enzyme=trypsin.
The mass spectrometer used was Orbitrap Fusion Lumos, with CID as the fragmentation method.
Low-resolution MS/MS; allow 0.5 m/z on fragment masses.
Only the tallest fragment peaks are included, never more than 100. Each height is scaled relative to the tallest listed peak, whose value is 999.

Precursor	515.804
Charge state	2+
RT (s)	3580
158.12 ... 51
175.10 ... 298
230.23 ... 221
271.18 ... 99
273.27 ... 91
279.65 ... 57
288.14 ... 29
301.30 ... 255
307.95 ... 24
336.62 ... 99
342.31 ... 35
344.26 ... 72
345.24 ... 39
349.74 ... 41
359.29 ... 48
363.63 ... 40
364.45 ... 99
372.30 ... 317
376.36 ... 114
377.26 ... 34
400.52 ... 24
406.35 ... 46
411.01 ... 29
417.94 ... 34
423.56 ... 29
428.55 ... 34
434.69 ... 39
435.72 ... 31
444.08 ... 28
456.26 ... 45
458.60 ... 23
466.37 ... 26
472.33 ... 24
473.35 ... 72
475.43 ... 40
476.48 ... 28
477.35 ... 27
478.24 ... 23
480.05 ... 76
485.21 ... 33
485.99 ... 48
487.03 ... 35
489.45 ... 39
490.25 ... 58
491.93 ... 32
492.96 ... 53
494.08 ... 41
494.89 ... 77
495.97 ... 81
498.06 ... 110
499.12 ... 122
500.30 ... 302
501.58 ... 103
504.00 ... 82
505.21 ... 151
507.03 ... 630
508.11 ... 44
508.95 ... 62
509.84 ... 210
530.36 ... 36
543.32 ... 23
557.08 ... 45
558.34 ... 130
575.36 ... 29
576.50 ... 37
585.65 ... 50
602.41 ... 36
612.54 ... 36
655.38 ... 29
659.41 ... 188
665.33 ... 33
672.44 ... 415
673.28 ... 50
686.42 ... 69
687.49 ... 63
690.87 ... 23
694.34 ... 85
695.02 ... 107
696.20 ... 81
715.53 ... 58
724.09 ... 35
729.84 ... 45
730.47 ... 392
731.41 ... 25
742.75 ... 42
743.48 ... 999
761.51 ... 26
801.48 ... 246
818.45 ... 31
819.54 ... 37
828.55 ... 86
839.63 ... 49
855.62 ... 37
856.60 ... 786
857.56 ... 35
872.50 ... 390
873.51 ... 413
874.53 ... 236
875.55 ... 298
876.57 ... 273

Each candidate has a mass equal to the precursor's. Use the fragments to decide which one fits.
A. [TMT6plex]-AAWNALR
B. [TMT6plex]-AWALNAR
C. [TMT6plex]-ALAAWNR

Choice A ([TMT6plex]-AAWNALR). Count the b and y ions that match: 12 for A, 7 for B and 8 for C.

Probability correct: 99%
Identified fragments: [(158.12, "y1-NH3"), (175.10, "y1"), (273.27, "a1"), (301.30, "b1"), (342.31, "y3-NH3"), (344.26, "a2"), (359.29, "y3"), (372.30, "b2"), (473.35, "y4"), (507.03, "p-H2O^2"), (530.36, "a3"), (558.34, "b3"), (655.38, "b4-NH3"), (659.41, "y5"), (672.44, "b4"), (673.28, "b4 iso1"), (730.47, "y6"), (731.41, "y6 iso1"), (743.48, "b5"), (828.55, "a6"), (856.60, "b6"), (857.56, "b6 iso1")]